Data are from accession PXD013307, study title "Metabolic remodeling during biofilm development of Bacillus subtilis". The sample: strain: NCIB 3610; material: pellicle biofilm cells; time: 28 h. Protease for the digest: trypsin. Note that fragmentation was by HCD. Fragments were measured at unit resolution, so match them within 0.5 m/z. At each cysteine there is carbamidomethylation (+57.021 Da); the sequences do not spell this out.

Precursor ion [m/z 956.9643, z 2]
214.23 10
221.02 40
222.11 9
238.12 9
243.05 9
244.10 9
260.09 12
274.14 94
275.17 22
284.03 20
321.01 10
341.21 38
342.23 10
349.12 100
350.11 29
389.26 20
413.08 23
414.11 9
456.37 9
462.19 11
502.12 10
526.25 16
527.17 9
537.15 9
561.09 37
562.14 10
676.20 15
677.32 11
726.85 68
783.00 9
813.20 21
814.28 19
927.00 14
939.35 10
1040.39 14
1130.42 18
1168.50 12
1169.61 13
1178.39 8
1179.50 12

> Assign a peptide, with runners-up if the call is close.
1. GYQIPWELLHDGDDVR - secure, 99%

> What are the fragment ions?
221.02	b_2
274.14	y_2
321.01	a_3
349.12	b_3
350.11	b_3 13C
389.26	y_3
462.19	b_4
561.09	y_5
562.14	y_5 13C
676.20	y_6
783.00	y_13++
813.20	y_7
1168.50	y_10

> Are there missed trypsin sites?
None present.

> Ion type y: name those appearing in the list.
y2, y3, y5, y6, y7, y10 and y13.

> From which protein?
Polyketide synthase PksM (pksM, P40872), residues 4079 to 4094.